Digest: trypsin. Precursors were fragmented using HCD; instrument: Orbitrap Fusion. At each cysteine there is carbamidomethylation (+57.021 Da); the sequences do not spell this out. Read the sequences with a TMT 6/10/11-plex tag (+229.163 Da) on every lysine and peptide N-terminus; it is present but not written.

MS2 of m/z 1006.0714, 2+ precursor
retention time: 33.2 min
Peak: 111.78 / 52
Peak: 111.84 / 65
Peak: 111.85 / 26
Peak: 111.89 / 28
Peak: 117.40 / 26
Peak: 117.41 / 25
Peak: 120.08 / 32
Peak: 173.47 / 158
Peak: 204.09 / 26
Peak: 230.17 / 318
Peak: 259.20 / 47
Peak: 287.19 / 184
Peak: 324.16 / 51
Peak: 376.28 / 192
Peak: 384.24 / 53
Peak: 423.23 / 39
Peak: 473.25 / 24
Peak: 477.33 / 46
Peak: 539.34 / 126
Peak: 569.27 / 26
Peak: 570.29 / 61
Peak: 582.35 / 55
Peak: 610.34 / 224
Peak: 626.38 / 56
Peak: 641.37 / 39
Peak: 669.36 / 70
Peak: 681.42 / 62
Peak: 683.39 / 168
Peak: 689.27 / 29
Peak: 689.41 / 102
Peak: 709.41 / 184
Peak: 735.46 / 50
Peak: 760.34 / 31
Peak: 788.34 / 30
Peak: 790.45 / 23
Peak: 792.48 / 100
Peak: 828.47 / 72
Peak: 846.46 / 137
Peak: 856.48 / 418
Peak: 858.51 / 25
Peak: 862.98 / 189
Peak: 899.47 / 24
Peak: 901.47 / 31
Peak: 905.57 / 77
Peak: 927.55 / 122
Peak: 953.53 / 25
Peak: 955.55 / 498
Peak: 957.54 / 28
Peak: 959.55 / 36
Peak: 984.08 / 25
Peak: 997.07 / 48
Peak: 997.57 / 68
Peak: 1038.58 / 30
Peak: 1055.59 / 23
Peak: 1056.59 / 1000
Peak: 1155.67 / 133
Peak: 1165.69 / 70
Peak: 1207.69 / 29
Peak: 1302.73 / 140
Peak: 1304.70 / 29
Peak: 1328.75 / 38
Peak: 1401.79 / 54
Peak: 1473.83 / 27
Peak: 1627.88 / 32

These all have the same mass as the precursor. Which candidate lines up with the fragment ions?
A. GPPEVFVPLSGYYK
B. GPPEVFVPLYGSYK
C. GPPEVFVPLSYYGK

Best fit: B
Matching the b and y ions to the spectrum gives 17 for A, 19 for B and 16 for C.

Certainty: secure
Peaks accounted for:
  376.28 y1 +K
  539.34 y2 +Y
  626.38 y3 +S
  683.39 y4 +G
  846.46 y5 +Y
  1056.59 y7 +PL
  1155.67 y8 +V
  1302.73 y9 +F
  1401.79 y10 +V
  1627.88 y12 +PE
  862.98 y13^2+ +P
  287.19 b1 +G
  384.24 b2 +P
  610.34 b4 +PE
  709.41 b5 +V
  856.48 b6 +F
  955.55 b7 +V
  1165.69 b9 +PL
  1328.75 b10 +Y
  1038.58 y7-18
  259.20 a1
  582.35 a4
  681.42 a5
  927.55 a7
  997.07 precursor-18^2+
  324.16 PPE internal
  423.23 PPEV internal
  570.29 PPEVF internal
  669.36 PPEVFV internal
  120.08 imm(F)
  230.17 cleaved tag
  997.57 precursor-18^2+ isotope